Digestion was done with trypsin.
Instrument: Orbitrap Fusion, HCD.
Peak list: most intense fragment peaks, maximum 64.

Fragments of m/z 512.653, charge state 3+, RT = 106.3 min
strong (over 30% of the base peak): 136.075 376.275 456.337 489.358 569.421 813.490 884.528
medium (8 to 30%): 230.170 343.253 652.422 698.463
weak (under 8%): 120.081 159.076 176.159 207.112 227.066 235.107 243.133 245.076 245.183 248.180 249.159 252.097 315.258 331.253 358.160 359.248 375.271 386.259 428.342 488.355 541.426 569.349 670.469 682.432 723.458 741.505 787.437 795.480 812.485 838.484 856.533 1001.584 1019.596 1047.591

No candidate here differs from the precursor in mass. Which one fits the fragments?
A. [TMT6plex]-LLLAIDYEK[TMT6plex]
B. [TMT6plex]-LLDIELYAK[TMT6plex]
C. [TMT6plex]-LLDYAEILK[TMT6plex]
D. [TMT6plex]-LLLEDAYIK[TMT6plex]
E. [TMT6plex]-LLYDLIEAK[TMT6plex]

Choice D, [TMT6plex]-LLLEDAYIK[TMT6plex].

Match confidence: secure, 99%
Marked peaks: Imm-Y at 136.075, int. AY-CO at 207.112, int. ED-H2O at 227.066, cleaved tag at 230.170, int. AY at 235.107, int. LE at 243.133, int. ED at 245.076, y(2)++ at 245.183, a(1) at 315.258, b(1) at 343.253, int. LED at 358.160, y(1)-NH3 at 359.248, y(1) at 376.275, a(2) at 428.342, b(2) at 456.337, y(2) at 489.358, a(3) at 541.426, b(3) at 569.421, y(3) at 652.422, a(4) at 670.469, b(4) at 698.463, y(4) at 723.458, b(5)-H2O at 795.480, b(5) at 813.490, y(5) at 838.484, a(6) at 856.533, b(6) at 884.528, a(7) at 1019.596, b(7) at 1047.591